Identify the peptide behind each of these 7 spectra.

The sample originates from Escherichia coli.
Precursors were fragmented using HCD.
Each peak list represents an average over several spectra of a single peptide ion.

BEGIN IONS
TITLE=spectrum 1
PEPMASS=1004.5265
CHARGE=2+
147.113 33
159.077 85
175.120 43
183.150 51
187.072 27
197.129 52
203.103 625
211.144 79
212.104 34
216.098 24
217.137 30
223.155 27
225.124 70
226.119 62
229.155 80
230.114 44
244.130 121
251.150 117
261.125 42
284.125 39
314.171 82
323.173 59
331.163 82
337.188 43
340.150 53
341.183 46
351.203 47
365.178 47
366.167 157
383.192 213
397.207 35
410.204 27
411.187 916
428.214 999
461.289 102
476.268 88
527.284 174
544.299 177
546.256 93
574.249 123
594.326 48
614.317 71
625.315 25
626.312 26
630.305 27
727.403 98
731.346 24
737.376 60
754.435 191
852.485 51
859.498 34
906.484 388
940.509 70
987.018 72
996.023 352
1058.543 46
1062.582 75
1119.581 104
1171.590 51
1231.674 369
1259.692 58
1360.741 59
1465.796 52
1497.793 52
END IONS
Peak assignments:
  175.120 y1
  859.498 y8
  1259.692 y12
  1360.741 y13
  1497.793 y14
  284.125 b3
  383.192 b4
  365.178 b4-H2O
  630.305 b6-H2O
  731.346 b7-H2O
  996.023 precursor-NH3++
Likeliest peptide: EPGVQHTAETVAQALTISR (probable, 90%)
Calculated monoisotopic mass: 2007.0385 Da; Explained intensity: 12%; Bonds covered: 7 of 18

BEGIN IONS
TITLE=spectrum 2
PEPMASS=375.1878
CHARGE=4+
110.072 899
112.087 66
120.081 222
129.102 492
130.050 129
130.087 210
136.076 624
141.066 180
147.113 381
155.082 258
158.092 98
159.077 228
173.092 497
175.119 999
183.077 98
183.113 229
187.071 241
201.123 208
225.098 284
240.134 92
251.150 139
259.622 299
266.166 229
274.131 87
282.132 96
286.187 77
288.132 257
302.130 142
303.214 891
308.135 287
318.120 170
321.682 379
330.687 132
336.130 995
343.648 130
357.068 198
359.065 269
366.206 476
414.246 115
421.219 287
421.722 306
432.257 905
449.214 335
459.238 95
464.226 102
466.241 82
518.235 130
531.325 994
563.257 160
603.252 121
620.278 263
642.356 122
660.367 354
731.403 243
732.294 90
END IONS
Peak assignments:
  175.119 y1
  303.214 y2
  432.257 y3
  531.325 y4
  266.166 y4++
  660.367 y5
  330.687 y5++
  731.403 y6
  366.206 y6++
  459.238 y8++
  158.092 y1-NH3
  286.187 y2-NH3
  414.246 y3-H2O
  642.356 y5-H2O
  321.682 y5-H2O++
  421.722 y7-H2O++
  336.130 b3-H2O
  449.214 b4-H2O
  563.257 b5-H2O
  282.132 b5-H2O++
  620.278 b6-H2O
  159.077 internal GE-CO
  187.071 internal GE
  225.098 internal SH
  251.150 internal HL
  110.072 immonium H
  112.087 immonium R-NH3
Likeliest peptide: ESHLNGEAEVEKR (confident, 99%)
Calculated monoisotopic mass: 1496.7219 Da; Explained intensity: 62%; Bonds covered: 7 of 12

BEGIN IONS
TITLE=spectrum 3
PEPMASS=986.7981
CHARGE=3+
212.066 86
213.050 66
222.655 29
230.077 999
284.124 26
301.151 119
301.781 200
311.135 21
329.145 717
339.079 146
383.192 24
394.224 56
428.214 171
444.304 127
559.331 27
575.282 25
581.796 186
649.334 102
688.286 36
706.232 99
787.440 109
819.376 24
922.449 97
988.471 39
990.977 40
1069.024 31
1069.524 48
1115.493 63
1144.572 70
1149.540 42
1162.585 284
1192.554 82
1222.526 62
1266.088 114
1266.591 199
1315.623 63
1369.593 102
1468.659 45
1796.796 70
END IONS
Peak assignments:
  444.304 y3
  222.655 y3++
  559.331 y4
  787.440 y6
  394.224 y6++
  1162.585 y9
  581.796 y9++
  922.449 y15++
  990.977 y16++
  1069.024 y18++
  1192.554 y20++
  1266.088 y21++
  1315.623 y22++
  230.077 b2
  329.145 b3
  428.214 b4
  575.282 b5
  1115.493 b10
  1796.796 b16
  1144.572 y9-H2O
  212.066 b2-H2O
  213.050 b2-NH3
  311.135 b3-H2O
  301.151 a3
  1069.524 y18++ 13C
  1266.591 y21++ 13C
Likeliest peptide: DNVVFSC[Carbamidomethyl]GVHPLNQNDPYDVEDLRR (probable, 90%)
Calculated monoisotopic mass: 2957.3726 Da; Explained intensity: 80%; Bonds covered: 11 of 24

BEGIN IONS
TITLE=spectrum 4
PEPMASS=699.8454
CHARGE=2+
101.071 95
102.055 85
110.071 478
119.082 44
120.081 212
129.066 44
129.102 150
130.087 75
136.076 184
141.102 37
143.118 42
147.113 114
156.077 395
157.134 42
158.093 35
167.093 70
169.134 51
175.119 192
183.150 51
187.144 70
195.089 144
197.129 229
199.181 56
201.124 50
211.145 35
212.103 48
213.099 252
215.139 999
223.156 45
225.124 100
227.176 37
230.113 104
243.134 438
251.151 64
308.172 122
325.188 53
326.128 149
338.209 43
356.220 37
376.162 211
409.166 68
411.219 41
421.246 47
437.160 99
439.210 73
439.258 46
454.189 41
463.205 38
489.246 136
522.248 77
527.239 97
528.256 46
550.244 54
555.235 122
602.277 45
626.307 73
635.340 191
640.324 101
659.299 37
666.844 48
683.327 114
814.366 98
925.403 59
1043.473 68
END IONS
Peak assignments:
  156.077 y1
  213.099 y2
  376.162 y3
  489.246 y4
  626.307 y5
  683.327 y6
  814.366 y7
  1043.473 y9
  243.134 b2
  356.220 b3
  195.089 y2-H2O
  925.403 y8-NH3
  463.205 y8-NH3++
  225.124 b2-H2O
  338.209 b3-H2O
  439.258 b4-H2O
  102.055 a1
  215.139 a2
  199.181 internal LL-CO
  212.103 internal TQ-H2O
  223.156 internal HL-CO
  227.176 internal LL
  230.113 internal TQ
  251.151 internal HL
  308.172 internal GHL
  326.128 internal MGH
  439.210 internal MGHL
  454.189 internal QMGH
  101.071 immonium Q
  110.071 immonium H
  136.076 immonium Y
Likeliest peptide: ELLTQMGHLYGH (confident, 99%)
Calculated monoisotopic mass: 1397.6762 Da; Explained intensity: 64%; Bonds covered: 9 of 11

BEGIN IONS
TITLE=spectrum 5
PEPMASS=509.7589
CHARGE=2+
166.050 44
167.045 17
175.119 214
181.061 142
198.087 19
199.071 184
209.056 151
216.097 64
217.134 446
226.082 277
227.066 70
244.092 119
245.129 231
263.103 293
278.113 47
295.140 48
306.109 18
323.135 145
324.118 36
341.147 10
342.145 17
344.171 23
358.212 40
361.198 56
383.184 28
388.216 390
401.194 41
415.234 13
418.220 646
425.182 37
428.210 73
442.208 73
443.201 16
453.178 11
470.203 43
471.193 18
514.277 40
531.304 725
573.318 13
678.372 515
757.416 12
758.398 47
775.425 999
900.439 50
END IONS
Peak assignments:
  175.119 y1
  361.198 y2
  418.220 y3
  531.304 y4
  678.372 y5
  775.425 y6
  388.216 y6++
  244.092 b2
  341.147 b3
  344.171 y2-NH3
  401.194 y3-NH3
  514.277 y4-NH3
  758.398 y6-NH3
  226.082 b2-H2O
  227.066 b2-NH3
  323.135 b3-H2O
  324.118 b3-NH3
  470.203 b4-H2O
  471.193 b4-NH3
  216.097 a2
  217.134 internal PF-CO
  245.129 internal PF
  358.212 internal PFL
  415.234 internal PFLG
Likeliest peptide: ENPFLGWR (confident, 99%)
Calculated monoisotopic mass: 1017.5032 Da; Explained intensity: 80%; Bonds covered: 6 of 7

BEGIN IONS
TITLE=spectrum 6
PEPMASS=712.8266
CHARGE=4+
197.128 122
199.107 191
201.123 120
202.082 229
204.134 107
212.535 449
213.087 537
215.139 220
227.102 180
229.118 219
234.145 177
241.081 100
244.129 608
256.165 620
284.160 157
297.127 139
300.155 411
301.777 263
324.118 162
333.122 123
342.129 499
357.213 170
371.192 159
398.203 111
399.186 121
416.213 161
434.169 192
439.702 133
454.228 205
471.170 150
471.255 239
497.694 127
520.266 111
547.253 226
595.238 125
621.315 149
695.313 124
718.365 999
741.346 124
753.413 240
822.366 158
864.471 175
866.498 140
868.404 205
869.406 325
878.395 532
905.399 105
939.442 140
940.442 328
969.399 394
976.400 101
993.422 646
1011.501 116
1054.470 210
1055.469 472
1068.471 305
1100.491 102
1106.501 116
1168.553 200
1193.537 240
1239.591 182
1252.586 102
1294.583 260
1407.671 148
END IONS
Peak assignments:
  520.266 y4
  621.315 y5
  718.365 y6
  878.395 y7
  439.702 y7++
  993.422 y8
  1106.501 y9
  1193.537 y10
  1294.583 y11
  1407.671 y12
  940.442 y16++
  213.087 b2
  342.129 b3
  471.170 b4
  969.399 b9
  976.400 y8-NH3
  324.118 b3-H2O
Likeliest peptide: DPEEGGMRPNQMVLTSIDC[Carbamidomethyl]PTC[Carbamidomethyl]GRK (confident, 99%)
Calculated monoisotopic mass: 2847.2772 Da; Explained intensity: 36%; Bonds covered: 13 of 24

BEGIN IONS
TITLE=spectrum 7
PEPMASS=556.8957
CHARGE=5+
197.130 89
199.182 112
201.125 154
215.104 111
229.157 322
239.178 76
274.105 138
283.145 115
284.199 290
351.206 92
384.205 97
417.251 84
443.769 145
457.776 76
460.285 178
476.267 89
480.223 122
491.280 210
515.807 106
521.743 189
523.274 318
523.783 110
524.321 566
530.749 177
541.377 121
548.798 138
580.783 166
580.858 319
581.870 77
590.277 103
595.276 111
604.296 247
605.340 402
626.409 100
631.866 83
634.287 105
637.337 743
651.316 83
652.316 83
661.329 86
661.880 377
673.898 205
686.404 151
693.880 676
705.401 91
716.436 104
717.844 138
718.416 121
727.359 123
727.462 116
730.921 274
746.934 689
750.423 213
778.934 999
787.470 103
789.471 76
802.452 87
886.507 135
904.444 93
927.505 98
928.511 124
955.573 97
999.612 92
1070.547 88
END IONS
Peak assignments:
  626.409 y5
  460.285 y7++
  524.321 y8++
  580.858 y9++
  673.898 y10++
  730.921 y11++
  787.470 y12++
  215.104 b2
  480.223 b8++
  530.749 b9++
  717.844 b12++
  515.807 y8-NH3++
  521.743 b9-H2O++
  595.276 b10-H2O++
  652.316 b11-NH3++
  927.505 precursor+++
Likeliest peptide: DVNHHQLDTFLNWIQHRPIQLR (probable, 90%)
Calculated monoisotopic mass: 2779.4419 Da; Explained intensity: 24%; Bonds covered: 10 of 21